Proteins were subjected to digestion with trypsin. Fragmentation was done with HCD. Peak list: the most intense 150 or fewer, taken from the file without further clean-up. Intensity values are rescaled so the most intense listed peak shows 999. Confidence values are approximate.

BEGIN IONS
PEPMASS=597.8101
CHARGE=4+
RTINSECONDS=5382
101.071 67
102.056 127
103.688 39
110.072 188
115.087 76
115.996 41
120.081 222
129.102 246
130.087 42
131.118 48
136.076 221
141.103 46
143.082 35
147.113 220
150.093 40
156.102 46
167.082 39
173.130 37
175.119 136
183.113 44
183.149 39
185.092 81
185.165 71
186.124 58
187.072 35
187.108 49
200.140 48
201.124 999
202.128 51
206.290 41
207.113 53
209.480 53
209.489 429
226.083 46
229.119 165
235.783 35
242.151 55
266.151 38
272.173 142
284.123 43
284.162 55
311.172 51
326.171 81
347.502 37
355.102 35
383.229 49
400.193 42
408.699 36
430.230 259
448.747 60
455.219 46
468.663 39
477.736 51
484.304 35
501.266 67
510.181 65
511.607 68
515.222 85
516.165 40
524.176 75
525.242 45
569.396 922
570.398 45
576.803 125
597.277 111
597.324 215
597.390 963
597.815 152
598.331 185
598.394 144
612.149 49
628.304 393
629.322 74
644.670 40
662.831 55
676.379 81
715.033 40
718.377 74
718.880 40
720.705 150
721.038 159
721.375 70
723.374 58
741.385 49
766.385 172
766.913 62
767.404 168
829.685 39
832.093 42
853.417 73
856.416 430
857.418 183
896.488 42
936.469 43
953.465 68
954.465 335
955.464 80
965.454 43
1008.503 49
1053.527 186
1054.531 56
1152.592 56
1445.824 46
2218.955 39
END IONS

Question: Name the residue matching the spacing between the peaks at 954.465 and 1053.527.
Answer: Subtraction gives 99.062, which matches the residue mass of valine (V) (99.068).

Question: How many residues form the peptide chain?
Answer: Residues: 22.

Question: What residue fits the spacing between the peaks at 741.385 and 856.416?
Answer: Difference 115.031, in line with aspartate (D) (residue mass 115.027).

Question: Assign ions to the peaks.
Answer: 147.113 (y1 +K), 430.230 (y4 +PGE), 501.266 (y5 +A), 629.322 (y6 +Q), 766.385 (y7 +H), 853.417 (y8 +S), 954.465 (y9 +T), 477.736 (y9²⁺), 1053.527 (y10 +V), 1152.592 (y11 +V), 576.803 (y11²⁺), 718.377 (y14²⁺ +PSV), 766.913 (y15²⁺ +P), 511.607 (y15³⁺), 644.670 (y18³⁺ +RQD), 720.705 (y20³⁺ +LD), 229.119 (b2 +N[+0.9840]I), 741.385 (b6), 856.416 (b7 +D), 953.465 (b8 +P), 129.102 (y1-H2O), 130.087 (y1-NH3), 723.374 (b6-H2O), 201.124 (a2), 167.082 (internal PS-H2O), 185.092 (internal PS), 187.072 (internal GE), 187.108 (internal SV), 266.151 (internal PSV-H2O), 284.123 (internal PGE), 284.162 (internal PSV), 383.229 (internal PSVV), 400.193 (internal DRQ), 515.222 (internal DRQD), 101.071 (imm(Q)), 102.056 (imm(E)), 110.072 (imm(H)), 202.128 (a2 13C), 718.880 (y14²⁺ 13C), 721.038 (y20³⁺ 13C), 721.375 (y20³⁺ 13C2), 857.418 (b7 13C), 955.464 (y9 13C), 1054.531 (y10 13C)

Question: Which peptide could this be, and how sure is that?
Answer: N[+0.9840]ILDRQDPPSVVVTSHQAPGEK
Assignment confidence: near certain, 98%
Next best: none close

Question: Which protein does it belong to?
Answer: Zinc-alpha-2-glycoprotein (AZGP1, P25311), residues 199 to 220.

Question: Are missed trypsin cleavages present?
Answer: Missed after R5; count 1.

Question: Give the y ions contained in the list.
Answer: y1, y4, y5, y6, y7, y8, y9, y10, y11, y14, y15, y18 and y20.

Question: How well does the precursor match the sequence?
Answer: The error is +1.3 ppm, given a calculated m/z of 597.8093.